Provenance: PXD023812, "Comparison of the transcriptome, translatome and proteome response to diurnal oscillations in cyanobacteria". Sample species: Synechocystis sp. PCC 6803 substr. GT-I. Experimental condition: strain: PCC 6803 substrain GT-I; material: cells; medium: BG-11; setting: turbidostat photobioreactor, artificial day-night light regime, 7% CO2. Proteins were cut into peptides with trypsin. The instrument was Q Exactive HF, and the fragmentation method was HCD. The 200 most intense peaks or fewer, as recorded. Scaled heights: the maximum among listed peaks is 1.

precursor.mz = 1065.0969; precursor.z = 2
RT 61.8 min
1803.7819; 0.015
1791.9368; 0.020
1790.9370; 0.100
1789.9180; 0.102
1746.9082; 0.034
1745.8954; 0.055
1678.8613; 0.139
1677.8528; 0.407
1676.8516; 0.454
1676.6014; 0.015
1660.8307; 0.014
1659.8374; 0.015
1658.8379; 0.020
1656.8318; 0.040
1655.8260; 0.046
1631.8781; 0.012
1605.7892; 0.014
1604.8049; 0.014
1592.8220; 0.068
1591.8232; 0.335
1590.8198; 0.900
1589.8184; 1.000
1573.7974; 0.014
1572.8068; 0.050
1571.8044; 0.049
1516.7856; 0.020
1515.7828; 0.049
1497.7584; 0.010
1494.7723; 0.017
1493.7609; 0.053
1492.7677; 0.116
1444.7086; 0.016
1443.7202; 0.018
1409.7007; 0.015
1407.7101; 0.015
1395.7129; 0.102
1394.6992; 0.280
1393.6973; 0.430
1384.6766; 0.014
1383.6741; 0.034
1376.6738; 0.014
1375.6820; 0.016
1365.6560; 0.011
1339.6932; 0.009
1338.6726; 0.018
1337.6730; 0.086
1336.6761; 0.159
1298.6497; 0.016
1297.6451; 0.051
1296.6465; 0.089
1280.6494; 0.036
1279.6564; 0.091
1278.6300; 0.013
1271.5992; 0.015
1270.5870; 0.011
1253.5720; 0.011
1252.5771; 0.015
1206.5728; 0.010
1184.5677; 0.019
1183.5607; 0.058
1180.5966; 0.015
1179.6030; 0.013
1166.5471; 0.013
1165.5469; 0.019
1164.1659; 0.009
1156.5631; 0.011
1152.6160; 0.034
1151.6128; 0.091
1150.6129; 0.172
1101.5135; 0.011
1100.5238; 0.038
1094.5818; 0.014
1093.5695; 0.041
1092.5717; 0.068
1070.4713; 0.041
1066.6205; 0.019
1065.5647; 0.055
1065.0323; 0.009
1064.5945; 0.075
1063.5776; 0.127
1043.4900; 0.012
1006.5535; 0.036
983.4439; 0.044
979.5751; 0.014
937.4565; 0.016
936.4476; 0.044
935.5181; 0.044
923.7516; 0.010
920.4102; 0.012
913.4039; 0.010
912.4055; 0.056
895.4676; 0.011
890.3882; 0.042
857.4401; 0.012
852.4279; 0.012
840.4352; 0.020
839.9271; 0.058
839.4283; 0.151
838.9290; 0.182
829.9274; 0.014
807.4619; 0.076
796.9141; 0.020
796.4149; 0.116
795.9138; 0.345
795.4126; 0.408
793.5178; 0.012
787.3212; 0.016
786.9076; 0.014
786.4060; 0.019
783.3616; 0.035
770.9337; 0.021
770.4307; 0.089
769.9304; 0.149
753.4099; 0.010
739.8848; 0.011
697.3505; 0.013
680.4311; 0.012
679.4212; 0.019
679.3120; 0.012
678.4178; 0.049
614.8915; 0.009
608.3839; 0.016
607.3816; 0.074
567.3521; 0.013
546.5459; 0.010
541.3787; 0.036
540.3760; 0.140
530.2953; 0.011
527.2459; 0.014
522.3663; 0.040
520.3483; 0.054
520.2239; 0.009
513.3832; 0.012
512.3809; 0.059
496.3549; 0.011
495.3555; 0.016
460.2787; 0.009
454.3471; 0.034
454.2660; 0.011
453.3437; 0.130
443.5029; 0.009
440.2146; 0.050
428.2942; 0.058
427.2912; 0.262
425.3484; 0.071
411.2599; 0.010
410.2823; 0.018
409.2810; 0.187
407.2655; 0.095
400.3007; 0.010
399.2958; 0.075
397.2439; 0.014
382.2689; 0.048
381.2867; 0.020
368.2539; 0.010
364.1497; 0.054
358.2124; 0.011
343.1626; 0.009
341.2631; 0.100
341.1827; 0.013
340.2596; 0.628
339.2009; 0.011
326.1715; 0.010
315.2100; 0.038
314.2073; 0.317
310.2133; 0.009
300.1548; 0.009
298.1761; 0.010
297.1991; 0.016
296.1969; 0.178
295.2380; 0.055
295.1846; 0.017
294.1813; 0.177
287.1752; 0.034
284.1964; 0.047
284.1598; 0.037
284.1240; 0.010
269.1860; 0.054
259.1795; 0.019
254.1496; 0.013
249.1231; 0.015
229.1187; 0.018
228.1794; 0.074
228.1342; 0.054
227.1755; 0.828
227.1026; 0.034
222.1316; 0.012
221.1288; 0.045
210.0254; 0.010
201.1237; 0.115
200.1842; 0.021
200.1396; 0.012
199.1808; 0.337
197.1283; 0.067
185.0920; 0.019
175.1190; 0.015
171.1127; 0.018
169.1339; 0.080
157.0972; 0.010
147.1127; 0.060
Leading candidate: LIILSPVGGESGAQEASLIFK
Estimated confidence: high, 99%
Close rivals: nothing close
Mods: none
Formula: C97H161N23O30
Theoretical neutral mass: 2128.1780 Da
Bond coverage: 18 of 20
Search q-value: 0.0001
Source protein: Slr0981 protein (slr0981, P72883)
Protein's organism: Synechocystis sp.
Neutral mass: 2128.179 Da
Order taken from the database: S11-G12
Fragment matches:
147.1127 y1
294.1813 y2
407.2655 y3
520.3483 y4
607.3816 y5
678.4178 y6
807.4619 y7
935.5181 y8
1006.5535 y9
1150.6129 y11
1279.6564 y12
1336.6761 y13
1393.6973 y14
697.3505 y14++
1492.7677 y15
1589.8184 y16
795.4126 y16++
1676.8516 y17
838.9290 y17++
1789.9180 y18
895.4676 y18++
227.1755 b2
340.2596 b3
453.3437 b4
540.3760 b5
793.5178 b8
979.5751 b10
1375.6820 y14-H2O
1571.8044 y16-H2O
786.4060 y16-H2O++
1658.8379 y17-H2O
829.9274 y17-H2O++
522.3663 b5-H2O
199.1808 a2
425.3484 a4
512.3809 a5
157.0972 int(VG)
169.1339 int(PV-CO)
185.0920 int(SP)
197.1283 int(PV)
201.1237 int(LS)
254.1496 int(PVG)
284.1598 int(SPV)
296.1969 int(ILS-H2O)
298.1761 int(LSP)
314.2073 int(ILS)
341.1827 int(SPVG)
343.1626 int(VGGE)
397.2439 int(LSPV)
411.2599 int(ILSP)
427.2912 int(IILS)
440.2146 int(PVGGE)
527.2459 int(PVGGES)
200.1842 a2 iso1
228.1794 b2 iso1
295.1846 y2 iso1
297.1991 int(ILS-H2O) iso1
315.2100 int(ILS) iso1
341.2631 b3 iso1
428.2942 int(IILS) iso1
454.3471 b4 iso1
513.3832 a5 iso1
541.3787 b5 iso1
608.3839 y5 iso1
679.4212 y6 iso1
786.9076 y16-H2O++ iso1
795.9138 y16++ iso1
796.4149 y16++ iso2
796.9141 y16++ iso3
839.4283 y17++ iso1
839.9271 y17++ iso2
840.4352 y17++ iso3
1151.6128 y11 iso1
1152.6160 y11 iso2
1280.6494 y12 iso1
1337.6730 y13 iso1
1338.6726 y13 iso2
1376.6738 y14-H2O iso1
1394.6992 y14 iso1
1395.7129 y14 iso2
1493.7609 y15 iso1
1494.7723 y15 iso2
1572.8068 y16-H2O iso1
1573.7974 y16-H2O iso2
1590.8198 y16 iso1
1591.8232 y16 iso2
1592.8220 y16 iso3
1659.8374 y17-H2O iso1
1660.8307 y17-H2O iso2
1677.8528 y17 iso1
1678.8613 y17 iso2